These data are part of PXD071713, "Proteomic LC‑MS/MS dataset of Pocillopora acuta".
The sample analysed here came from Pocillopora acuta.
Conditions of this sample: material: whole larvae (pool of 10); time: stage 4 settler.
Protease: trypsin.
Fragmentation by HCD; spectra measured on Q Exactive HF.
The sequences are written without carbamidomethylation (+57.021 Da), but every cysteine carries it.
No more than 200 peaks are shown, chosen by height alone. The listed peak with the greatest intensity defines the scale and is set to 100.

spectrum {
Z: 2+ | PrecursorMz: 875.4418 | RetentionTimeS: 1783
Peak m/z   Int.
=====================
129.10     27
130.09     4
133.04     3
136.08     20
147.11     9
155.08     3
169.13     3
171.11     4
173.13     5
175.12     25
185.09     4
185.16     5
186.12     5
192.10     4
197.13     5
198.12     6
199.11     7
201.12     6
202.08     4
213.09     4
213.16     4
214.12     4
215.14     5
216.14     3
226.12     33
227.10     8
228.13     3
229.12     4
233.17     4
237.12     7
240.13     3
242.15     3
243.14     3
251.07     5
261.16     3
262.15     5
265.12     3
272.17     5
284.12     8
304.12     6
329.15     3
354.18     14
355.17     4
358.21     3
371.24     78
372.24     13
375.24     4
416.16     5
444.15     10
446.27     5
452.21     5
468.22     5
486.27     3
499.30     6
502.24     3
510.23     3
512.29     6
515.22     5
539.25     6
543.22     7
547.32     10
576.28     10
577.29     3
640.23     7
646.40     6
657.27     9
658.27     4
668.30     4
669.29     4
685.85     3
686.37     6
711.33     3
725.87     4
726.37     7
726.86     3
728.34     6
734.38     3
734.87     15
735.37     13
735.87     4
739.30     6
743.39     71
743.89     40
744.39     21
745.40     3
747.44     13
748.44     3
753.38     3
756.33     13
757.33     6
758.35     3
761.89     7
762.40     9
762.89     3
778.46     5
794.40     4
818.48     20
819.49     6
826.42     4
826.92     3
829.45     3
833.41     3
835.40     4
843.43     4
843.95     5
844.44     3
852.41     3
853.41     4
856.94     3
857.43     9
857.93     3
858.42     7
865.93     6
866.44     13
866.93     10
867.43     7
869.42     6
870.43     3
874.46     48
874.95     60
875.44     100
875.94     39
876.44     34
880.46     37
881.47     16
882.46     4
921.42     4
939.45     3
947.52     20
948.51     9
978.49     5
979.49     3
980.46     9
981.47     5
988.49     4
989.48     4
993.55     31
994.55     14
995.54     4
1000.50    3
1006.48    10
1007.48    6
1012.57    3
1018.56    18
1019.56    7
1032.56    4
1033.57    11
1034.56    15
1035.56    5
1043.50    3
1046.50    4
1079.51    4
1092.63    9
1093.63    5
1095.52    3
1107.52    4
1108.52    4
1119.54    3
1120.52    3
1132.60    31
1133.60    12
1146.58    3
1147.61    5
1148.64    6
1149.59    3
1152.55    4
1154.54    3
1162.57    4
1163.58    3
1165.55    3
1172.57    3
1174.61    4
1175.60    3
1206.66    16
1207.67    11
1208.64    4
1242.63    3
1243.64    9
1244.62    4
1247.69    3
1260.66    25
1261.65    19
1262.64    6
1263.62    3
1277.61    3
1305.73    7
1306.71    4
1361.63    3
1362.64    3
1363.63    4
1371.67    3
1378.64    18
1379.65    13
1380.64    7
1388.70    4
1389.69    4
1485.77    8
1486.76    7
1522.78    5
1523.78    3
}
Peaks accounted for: 175.12 is y1 +R | 262.15 is y2 +S | 375.24 is y3 +L | 446.27 is y4 +A | 547.32 is y5 +T | 646.40 is y6 +V | 747.44 is y7 +T | 818.48 is y8 +A | 947.52 is y9 +E | 1018.56 is y10 +A | 1132.60 is y11 +N | 1260.66 is y12 +Q | 1388.70 is y13 +Q | 1485.77 is y14 +P | 743.39 is y14²⁺ | 265.12 is b2 +YT | 358.21 is y3-NH3 | 1243.64 is y12-NH3 | 1371.67 is y13-NH3 | 685.85 is y13-H2O²⁺ | 734.38 is y14-H2O²⁺ | 734.87 is y14-NH3²⁺ | 237.12 is a2 | 866.44 is precursor-H2O²⁺ | 875.44 is precursor²⁺ | 354.18 is int(PQQ) | 468.22 is int(PQQN) | 539.25 is int(PQQNA) | 668.30 is int(PQQNAE) | 136.08 is immonium Y | 735.37 is y14-NH3²⁺ isotope | 735.87 is y14-NH3²⁺ 2nd isotope | 748.44 is y7 isotope | 819.49 is y8 isotope | 866.93 is precursor-H2O²⁺ isotope | 867.43 is precursor-H2O²⁺ 2nd isotope | 875.94 is precursor²⁺ isotope | 876.44 is precursor²⁺ 2nd isotope | 948.51 is y9 isotope | 1019.56 is y10 isotope | 1133.60 is y11 isotope | 1261.65 is y12 isotope | 1486.76 is y14 isotope
Proposed peptide: YTPQQNAEATVTALSR - 0.99
Mods: none | Calculated mass: 1748.8693 Da | Mass error: -0.2 ppm | Backbone bonds with an ion: 14 of 15 | Protein: Fructose-bisphosphate aldolase (pdam_00014194, A0A3M6V532) | Residues: 241-256 | Precursor neutral mass: 1748.869 Da | Order not fixed by the main ion series: Y1-T2